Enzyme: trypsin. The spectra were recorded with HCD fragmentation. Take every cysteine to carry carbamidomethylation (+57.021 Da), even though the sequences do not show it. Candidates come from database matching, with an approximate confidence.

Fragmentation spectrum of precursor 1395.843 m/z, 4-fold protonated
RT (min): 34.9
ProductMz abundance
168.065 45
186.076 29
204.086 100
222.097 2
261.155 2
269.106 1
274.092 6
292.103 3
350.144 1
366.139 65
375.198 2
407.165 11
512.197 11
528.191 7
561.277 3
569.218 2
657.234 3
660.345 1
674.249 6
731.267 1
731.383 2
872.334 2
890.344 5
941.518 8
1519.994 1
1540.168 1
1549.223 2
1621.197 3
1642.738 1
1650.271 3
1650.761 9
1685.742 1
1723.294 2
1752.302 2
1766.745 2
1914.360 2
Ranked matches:
* MHYDQSQPPYYNVTAM(+15.99)NVPIAVWNGGK with an N-glycan of about 2483 Da, composition not settled, taking the precursor as the M+1 isotope peak (90%)
Fragment assignments:
* 204.09 = HexNAc
* 366.14 = HexHexNAc
* 168.07 = HexNAc-2H2O
* 186.08 = HexNAc-H2O
* 512.20 = HexHexNAcFuc
* 1650.76 = Y1 2+ 13C
* 941.52 = y_9
* 528.19 = Hex2HexNAc
* 890.34 = b_7
* 1650.27 = Y1 2+
* 561.28 = y_5
* 731.38 = y_7
* 261.16 = y_3
* 1723.29 = Y1+Fuc 2+
* 872.33 = b_7-H2O
* 375.20 = y_4
* 660.35 = y_6
* 269.11 = b_2